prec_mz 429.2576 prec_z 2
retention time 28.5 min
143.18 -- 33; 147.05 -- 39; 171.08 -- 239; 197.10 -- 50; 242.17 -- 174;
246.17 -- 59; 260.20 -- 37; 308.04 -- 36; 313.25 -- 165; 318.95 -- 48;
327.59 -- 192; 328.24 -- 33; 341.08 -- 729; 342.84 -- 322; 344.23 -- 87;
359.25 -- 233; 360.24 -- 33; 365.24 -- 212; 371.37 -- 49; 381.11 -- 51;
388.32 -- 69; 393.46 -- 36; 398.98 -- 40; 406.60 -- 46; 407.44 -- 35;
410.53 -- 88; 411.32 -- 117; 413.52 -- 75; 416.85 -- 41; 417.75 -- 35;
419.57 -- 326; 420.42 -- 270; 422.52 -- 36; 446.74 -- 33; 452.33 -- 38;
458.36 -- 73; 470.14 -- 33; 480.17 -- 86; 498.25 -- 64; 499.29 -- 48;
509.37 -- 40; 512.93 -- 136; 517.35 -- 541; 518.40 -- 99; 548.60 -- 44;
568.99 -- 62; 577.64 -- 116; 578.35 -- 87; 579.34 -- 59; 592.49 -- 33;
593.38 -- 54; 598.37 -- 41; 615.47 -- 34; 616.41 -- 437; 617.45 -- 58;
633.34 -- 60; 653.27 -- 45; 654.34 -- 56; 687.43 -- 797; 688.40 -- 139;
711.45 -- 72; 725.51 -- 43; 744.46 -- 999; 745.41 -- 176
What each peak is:
147.05 → y1
260.20 → y2
388.32 → y3
517.35 → y4
616.41 → y5
687.43 → y6
344.23 → y6++
744.46 → y7
171.08 → b2
242.17 → b3
711.45 → b7
452.33 → b5-H2O
143.18 → a2
313.25 → a4
518.40 → y4 isotope
617.45 → y5 isotope
688.40 → y6 isotope
745.41 → y7 isotope
Call: IGAVEQLK
Probability: 0.99
Mods: none; Explained intensity: 49%; Backbone bonds with an ion: 7 of 7; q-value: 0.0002; Taxon: Clostridioides difficile; Residues whose order the peaks leave open: none

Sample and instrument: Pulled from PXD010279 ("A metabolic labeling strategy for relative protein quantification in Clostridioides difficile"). The sample originates from Clostridioides difficile 630. The study establishes 15N metabolic labeling for relative protein quantification in Clostridioides difficile 630Δerm. Cytosolic proteomes of cells grown in complex medium (BHI) and two minimal media (CDMM, CDCM), harvested in late exponential and early stationary phase in biological triplicates, were spiked with a 15N-labelled heavy standard and compared with label-free quantification (NSAF, LFQ). Conditions of this sample: strain: 630Δerm; material: cells; extract: cytosolic protein fraction; medium: brain heart infusion (BHI) complex medium; time: late exponential phase; internal standard: 15N-labelled cells grown on 15N-CDCM. Proteolysis: trypsin. MS2 spectra: CID, acquired on LTQ Orbitrap Velos. Fragment tolerance: 0.5 m/z.